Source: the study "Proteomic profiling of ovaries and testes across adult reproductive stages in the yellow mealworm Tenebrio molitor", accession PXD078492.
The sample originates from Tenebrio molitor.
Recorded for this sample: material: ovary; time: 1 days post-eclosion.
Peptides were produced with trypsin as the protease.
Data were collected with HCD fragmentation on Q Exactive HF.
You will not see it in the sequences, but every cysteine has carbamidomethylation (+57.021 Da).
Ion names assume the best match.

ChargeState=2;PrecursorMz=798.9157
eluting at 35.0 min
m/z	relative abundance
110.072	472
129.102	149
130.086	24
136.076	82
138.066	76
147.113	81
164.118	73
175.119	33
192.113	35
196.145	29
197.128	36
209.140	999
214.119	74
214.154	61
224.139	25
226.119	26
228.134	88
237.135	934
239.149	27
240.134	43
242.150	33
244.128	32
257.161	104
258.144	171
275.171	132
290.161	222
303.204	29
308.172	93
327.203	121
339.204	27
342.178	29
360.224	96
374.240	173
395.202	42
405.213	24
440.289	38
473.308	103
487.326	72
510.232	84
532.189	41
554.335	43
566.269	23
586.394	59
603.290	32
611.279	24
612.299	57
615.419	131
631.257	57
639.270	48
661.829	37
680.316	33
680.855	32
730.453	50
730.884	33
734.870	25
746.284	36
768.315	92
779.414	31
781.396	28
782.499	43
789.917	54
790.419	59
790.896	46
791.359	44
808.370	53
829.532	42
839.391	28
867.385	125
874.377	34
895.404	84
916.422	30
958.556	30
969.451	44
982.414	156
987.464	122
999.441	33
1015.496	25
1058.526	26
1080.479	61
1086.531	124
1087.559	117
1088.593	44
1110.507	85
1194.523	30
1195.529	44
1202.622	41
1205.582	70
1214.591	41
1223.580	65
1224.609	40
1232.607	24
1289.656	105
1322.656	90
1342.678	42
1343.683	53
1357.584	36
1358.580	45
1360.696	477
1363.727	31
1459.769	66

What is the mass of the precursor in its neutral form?
1595.817 Da, the result of (m/z minus 1.00728) times 2.

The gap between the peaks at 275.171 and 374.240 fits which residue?
The peaks are 99.069 apart, matching valine (V) with residue mass 99.068.

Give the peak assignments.
147.113 (y1); 275.171 (y2); 374.240 (y3); 487.326 (y4); 615.419 (y5); 730.453 (y6); 958.556 (y8); 1202.622 (y10); 1289.656 (y11); 1360.696 (y12); 680.855 (y12^2); 1459.769 (y13); 237.135 (b2); 308.172 (b3); 395.202 (b4); 510.232 (b5); 639.270 (b6); 768.315 (b7); 867.385 (b8); 982.414 (b9); 1110.507 (b10); 1223.580 (b11); 612.299 (b11^2); 1322.656 (b12); 661.829 (b12^2); 129.102 (y1-H2O); 130.086 (y1-NH3); 257.161 (y2-H2O); 258.144 (y2-NH3); 1342.678 (y12-H2O); 290.161 (b3-H2O); 1205.582 (b11-H2O); 603.290 (b11-H2O^2); 209.140 (a2); 611.279 (a6); 839.391 (a8); 789.917 (precursor-H2O^2); 228.134 (int VQ); 244.128 (int DK); 110.072 (immonium H); 790.419 (precursor-H2O^2 M+1); 1343.683 (y12-H2O M+1)

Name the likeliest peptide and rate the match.
1. HVASDEEVDKIVQK - near certain, 99%

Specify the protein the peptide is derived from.
Uncharacterized protein (GEV33_002021, A0A8J6HU37), residues 90 to 103 (shared; other genes: 2).

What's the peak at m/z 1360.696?
The ion y12 gives the peak at m/z 1360.696; it corresponds to the last 12 residues (ASDEEVDKIVQK), charge 1+.

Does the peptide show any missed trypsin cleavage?
missed=1; after K10.